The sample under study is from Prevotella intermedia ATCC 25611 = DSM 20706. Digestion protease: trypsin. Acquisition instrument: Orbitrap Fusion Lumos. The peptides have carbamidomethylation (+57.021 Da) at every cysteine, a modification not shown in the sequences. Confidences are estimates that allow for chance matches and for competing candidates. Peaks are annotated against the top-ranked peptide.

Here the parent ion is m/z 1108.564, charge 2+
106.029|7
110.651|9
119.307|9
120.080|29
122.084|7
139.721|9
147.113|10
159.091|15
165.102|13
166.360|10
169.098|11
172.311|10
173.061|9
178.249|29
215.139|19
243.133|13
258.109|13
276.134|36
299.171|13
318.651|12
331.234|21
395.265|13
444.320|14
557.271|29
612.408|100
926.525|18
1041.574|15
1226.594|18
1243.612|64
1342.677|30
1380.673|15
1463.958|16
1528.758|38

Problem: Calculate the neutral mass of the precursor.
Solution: 2215.113 Da, calculated as (m/z − 1.00728) × 2.

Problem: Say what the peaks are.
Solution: 147.11: y1 +K; 331.23: y3 +LA; 444.32: y4 +L; 612.41: y6 +PA; 926.53: y9 +NAE; 1243.61: y12 +SDD; 1342.68: y13 +V; 1528.76: y14 +W; 243.13: b2 +EL; 1226.59: y12-NH3; 557.27: b5-H2O; 215.14: a2; 169.10: int. PA; 276.13: int. FQ; 299.17: int. QGL; 395.27: int. PALL; 120.08: F immonium; 159.09: W immonium

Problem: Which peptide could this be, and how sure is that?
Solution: ELFQGLWVSDDNAEPALLAK [confident]

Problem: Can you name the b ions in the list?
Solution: b2.